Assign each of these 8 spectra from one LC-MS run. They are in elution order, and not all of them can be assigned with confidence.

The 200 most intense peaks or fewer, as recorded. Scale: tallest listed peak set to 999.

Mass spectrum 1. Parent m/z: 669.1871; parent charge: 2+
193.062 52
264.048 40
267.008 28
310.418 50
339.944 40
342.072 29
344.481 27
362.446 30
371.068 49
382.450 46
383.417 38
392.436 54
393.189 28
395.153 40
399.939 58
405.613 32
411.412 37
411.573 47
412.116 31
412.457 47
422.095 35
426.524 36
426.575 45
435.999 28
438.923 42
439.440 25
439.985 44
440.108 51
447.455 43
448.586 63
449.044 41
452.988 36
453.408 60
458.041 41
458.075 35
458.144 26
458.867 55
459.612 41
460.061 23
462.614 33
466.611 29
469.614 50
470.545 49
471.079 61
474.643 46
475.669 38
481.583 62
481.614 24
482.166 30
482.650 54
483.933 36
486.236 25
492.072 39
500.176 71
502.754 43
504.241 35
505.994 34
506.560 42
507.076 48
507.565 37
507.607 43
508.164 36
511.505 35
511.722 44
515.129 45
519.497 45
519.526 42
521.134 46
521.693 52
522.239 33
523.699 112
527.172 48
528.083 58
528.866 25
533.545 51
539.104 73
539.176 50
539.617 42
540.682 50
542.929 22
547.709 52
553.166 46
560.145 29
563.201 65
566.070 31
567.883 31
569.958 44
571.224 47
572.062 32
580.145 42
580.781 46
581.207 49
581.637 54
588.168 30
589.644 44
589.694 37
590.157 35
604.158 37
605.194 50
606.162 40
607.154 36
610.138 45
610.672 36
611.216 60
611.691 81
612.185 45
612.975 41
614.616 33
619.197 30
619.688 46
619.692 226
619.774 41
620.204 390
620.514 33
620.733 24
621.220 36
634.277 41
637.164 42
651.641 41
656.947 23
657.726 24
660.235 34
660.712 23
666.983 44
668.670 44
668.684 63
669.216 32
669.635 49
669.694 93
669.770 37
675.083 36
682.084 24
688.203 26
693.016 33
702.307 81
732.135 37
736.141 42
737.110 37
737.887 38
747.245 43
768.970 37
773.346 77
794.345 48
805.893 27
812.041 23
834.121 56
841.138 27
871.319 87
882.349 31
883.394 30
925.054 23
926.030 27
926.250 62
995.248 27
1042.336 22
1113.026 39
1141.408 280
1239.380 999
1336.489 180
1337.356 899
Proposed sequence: not identified

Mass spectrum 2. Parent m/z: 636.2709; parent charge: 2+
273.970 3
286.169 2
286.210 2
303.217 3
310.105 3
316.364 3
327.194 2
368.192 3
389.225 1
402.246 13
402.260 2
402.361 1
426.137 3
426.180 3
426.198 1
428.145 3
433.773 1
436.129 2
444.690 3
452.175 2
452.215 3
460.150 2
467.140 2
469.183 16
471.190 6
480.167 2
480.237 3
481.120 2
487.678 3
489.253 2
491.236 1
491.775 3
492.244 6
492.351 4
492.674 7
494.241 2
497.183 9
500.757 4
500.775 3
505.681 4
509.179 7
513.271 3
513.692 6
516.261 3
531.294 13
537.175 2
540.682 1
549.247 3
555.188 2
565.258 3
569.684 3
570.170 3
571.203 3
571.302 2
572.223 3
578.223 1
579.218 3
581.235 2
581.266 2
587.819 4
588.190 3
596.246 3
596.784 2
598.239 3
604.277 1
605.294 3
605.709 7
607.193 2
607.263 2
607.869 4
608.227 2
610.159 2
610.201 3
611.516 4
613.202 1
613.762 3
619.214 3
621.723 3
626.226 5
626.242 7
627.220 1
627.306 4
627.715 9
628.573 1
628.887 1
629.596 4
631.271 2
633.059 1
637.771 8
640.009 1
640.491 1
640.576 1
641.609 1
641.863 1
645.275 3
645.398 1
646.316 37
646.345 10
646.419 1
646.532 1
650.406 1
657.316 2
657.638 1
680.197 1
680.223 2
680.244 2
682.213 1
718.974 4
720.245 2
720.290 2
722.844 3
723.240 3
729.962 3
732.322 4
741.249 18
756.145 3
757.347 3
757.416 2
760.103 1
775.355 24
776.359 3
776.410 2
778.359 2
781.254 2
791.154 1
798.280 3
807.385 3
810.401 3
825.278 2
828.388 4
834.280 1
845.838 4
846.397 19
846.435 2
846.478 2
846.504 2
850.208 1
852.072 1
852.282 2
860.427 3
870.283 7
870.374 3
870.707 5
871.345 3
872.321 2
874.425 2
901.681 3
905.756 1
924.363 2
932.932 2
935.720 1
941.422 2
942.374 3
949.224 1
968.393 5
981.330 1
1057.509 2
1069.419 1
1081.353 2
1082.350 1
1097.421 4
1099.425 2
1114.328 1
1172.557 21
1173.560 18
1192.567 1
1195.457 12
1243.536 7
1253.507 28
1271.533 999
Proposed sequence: none found

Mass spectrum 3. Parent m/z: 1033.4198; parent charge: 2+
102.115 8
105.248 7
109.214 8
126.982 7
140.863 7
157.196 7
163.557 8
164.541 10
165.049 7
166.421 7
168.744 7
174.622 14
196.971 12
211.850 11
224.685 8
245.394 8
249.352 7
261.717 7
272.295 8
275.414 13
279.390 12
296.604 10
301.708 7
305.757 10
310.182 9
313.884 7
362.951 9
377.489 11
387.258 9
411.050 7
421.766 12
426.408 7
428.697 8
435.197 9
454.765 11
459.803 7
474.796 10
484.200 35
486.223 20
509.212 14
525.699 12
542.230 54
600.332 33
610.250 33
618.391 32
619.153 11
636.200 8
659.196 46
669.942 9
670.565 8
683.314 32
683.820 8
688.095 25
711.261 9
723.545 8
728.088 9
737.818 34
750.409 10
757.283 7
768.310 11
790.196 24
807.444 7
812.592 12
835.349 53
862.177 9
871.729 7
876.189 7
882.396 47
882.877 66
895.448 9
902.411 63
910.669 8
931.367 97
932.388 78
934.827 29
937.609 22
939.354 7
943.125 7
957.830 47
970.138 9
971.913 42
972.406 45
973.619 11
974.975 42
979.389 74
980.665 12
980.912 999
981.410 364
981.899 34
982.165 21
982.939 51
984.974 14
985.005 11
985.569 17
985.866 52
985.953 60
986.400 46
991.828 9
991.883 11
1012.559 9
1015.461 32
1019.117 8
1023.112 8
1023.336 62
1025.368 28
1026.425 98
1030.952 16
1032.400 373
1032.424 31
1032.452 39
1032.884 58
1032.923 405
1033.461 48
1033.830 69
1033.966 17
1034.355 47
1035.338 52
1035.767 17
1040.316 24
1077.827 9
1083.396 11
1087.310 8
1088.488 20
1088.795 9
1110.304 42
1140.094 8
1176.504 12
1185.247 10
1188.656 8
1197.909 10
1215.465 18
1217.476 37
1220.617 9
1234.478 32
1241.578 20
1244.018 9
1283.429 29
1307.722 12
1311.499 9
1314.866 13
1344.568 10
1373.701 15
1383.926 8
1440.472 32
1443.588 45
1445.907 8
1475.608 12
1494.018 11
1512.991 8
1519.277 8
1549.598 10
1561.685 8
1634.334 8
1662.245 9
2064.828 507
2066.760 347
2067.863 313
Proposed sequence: unidentified

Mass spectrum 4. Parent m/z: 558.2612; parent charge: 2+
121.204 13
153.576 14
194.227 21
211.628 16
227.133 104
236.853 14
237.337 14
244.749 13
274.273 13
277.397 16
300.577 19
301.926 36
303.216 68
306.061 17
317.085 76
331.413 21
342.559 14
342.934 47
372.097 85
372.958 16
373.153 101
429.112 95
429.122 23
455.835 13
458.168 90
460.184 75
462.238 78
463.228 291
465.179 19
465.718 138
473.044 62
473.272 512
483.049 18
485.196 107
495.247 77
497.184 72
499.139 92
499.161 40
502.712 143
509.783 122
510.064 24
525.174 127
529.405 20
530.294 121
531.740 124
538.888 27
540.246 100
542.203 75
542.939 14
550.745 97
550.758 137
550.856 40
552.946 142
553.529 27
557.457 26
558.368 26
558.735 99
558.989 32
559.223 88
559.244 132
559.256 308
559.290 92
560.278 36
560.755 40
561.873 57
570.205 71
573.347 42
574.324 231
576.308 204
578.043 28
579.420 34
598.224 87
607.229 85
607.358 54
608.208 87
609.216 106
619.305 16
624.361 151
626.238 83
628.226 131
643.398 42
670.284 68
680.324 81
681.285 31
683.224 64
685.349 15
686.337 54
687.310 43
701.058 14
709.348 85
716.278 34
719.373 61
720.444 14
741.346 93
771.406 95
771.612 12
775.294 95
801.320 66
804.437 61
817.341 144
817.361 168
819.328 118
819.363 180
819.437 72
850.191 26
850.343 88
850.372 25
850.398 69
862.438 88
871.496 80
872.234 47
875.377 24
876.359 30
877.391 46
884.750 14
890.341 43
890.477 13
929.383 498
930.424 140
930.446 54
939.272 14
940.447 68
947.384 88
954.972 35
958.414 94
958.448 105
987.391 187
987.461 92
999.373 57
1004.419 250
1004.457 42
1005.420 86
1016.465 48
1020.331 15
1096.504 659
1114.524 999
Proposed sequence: QGLY(ph)TPQTK (likely)
Fragment ions:
y7++	465.718
y4	473.272
b4-NH3	525.174
b4	542.203
y5	574.324
y6	817.341
b7-H2O	850.343
y7	930.424
y8	987.461

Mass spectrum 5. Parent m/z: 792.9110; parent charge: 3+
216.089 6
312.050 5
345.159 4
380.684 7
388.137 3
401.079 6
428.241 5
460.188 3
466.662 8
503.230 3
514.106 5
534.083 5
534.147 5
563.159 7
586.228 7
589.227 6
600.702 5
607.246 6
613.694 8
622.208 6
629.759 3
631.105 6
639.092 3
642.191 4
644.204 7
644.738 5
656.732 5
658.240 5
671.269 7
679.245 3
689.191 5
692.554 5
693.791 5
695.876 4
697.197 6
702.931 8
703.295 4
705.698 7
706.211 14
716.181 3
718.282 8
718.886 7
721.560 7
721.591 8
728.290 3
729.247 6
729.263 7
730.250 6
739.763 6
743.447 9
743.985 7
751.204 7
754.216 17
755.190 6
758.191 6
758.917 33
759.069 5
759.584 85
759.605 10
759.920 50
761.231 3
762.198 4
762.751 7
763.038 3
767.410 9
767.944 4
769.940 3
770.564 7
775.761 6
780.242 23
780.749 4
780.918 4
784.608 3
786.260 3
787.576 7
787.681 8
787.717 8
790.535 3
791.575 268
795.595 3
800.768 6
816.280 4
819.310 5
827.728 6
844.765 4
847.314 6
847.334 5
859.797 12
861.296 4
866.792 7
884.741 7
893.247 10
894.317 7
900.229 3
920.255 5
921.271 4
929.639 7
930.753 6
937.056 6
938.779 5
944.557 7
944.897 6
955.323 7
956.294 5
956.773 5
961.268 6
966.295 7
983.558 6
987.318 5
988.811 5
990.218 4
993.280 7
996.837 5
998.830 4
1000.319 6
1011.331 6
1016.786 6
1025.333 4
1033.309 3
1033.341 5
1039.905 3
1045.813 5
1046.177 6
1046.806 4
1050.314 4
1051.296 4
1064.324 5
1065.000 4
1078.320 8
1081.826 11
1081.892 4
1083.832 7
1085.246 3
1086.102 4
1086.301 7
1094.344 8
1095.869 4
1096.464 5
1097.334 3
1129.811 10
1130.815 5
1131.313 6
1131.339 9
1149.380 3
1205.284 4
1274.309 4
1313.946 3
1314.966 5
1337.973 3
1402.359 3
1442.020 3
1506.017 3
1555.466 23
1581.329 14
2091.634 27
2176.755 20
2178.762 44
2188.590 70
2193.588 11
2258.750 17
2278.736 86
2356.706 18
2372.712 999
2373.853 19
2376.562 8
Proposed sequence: unknown

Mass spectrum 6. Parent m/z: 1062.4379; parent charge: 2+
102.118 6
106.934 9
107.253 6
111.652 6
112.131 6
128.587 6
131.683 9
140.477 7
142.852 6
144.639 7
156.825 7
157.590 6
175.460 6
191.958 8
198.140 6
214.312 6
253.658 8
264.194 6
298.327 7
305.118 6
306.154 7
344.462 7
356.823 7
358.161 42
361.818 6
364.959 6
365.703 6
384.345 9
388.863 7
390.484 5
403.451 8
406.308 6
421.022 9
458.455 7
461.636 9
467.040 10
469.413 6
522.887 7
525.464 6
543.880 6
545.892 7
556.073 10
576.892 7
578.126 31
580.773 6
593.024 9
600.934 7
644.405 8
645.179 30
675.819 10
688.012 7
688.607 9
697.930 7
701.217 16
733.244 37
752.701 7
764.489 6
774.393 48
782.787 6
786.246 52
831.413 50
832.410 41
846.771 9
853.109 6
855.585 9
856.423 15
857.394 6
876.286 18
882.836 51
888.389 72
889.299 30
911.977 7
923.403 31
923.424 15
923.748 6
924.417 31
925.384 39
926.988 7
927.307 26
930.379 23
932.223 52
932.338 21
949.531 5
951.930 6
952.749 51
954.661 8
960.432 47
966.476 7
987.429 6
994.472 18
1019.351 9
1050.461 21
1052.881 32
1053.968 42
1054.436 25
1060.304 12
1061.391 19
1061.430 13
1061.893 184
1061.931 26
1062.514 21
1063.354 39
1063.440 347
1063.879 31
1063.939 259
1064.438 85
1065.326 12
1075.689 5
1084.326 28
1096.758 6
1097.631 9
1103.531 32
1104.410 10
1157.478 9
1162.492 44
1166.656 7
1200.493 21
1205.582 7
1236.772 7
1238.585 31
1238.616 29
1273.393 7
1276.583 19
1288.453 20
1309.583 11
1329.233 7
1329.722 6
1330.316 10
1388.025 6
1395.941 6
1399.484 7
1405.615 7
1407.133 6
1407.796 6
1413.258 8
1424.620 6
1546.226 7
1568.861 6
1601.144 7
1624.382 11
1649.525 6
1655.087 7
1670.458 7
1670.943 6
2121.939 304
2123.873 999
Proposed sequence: none found

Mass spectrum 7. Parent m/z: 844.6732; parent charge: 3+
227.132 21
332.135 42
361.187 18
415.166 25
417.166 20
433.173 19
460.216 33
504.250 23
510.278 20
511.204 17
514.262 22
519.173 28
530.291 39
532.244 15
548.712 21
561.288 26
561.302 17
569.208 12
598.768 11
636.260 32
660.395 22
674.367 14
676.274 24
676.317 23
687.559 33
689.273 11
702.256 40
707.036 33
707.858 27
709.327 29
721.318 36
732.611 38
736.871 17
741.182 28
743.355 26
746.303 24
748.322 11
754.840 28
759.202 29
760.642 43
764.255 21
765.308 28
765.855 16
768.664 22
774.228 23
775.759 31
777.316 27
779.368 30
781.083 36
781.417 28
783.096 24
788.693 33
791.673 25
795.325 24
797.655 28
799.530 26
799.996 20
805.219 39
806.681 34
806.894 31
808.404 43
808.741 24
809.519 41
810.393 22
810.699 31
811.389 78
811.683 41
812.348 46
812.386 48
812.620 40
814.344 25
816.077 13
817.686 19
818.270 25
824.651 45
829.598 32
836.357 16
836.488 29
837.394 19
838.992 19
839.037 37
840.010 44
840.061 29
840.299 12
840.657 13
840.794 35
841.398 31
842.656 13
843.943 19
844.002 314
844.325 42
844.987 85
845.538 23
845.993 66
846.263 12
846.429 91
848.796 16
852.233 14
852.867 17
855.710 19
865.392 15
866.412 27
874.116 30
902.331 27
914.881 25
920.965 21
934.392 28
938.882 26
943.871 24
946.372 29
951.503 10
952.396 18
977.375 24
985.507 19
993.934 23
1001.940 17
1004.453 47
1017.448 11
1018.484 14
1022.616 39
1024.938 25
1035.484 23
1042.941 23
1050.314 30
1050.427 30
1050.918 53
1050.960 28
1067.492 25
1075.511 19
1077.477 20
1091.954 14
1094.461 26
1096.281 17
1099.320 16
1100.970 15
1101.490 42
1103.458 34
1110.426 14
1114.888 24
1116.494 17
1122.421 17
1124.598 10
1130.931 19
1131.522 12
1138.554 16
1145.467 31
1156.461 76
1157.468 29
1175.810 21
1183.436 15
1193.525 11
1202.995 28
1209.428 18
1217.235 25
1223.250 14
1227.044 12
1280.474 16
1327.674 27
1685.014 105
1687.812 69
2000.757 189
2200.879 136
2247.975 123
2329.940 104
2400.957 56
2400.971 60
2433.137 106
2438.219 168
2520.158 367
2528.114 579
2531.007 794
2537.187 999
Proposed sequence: MAETVDTSEMVNGATEQRTS(ph)S(ph)K (unlikely); else MAETVDTSEMVNGAT(ph)EQRTSS(ph)K (unlikely); else MAETVDTSEMVNGAT(ph)EQRTS(ph)SK (unlikely); else MAETVDTSEMVNGATEQRT(ph)SS(ph)K (unlikely)
These differ only in where the modification sits.
Fragment ions, assuming the first:
b4-H2O	415.166
b4	433.173
a5	504.250
b5	532.244
y8++	548.712
b7	748.322
y20+++	777.316
p-NH3+++	838.992
b9-H2O	946.372
b19-H2O++	1017.448
y18++	1050.427
y19-H2O++	1091.954
y20-H3PO4++	1116.494
y20-H2O++	1156.461
y17	2000.757
y19	2200.879
y20	2329.940
y21	2400.957

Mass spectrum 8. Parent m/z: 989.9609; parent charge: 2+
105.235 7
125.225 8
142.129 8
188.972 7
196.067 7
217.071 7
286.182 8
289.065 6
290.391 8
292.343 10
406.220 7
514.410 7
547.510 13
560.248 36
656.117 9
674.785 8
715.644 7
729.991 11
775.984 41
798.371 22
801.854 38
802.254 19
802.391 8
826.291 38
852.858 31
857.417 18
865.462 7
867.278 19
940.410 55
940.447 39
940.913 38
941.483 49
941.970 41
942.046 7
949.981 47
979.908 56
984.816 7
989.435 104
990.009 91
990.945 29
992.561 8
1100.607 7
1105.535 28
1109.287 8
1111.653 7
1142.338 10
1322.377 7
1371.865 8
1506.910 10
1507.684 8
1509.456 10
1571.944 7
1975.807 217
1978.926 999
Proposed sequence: unassigned

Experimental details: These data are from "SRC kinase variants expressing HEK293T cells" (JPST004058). The biological material was derived from Homo sapiens. Experimental condition: strain: HEK293T; material: cell lysate; extract: TiO2 phosphopeptide enrichment. Proteolysis: trypsin.